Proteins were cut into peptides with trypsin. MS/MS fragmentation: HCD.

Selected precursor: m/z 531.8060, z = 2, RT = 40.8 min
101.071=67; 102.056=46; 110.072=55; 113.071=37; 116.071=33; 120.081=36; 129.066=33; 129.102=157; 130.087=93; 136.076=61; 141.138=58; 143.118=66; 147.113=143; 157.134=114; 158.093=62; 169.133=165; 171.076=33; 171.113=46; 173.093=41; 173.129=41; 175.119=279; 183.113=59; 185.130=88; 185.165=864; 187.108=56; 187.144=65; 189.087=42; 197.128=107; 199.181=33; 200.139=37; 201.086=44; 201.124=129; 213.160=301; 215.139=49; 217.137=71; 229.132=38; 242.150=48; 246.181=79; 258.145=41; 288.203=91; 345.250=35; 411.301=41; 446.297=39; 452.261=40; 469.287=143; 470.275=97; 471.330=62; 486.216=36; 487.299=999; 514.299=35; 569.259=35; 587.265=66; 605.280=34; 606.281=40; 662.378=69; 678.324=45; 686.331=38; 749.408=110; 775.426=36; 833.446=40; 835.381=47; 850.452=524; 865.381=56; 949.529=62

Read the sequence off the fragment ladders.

Converting the precursor at m/z 531.8060 (2+) to neutral mass gives 1061.597 Da.

y series, C-terminal residue first, counted from water plus a proton (19.018):
y1 147.113: +128.095 = K
y2 246.181: +99.068 = V
y3 345.250: +99.069 = V
y4 446.297: +101.047 = T
y6 662.378: +216.081 = a gap that could be D + T, or E + S
y7 749.408: +87.030 = S
y8 850.452: +101.044 = T
y9 949.529: +99.077 = V
Taking the last y ion from MH+ leaves 113.08 = L/I

The steps fix LVTS[216.081 Da]TVVK, where a mass stands for residues that they leave open. Each L may be isoleucine.

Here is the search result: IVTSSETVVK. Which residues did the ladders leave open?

SE weighs 216.075, for the gap of 216.081.
Calculated mass 1061.597 Da; observed 1061.597 Da.

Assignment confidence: 0.99
Peaks accounted for:
147.113  y1
246.181  y2
345.250  y3
446.297  y4
662.378  y6
749.408  y7
850.452  y8
949.529  y9
213.160  b2
129.102  y1-H2O
130.087  y1-NH3
185.165  a2
102.056  E immonium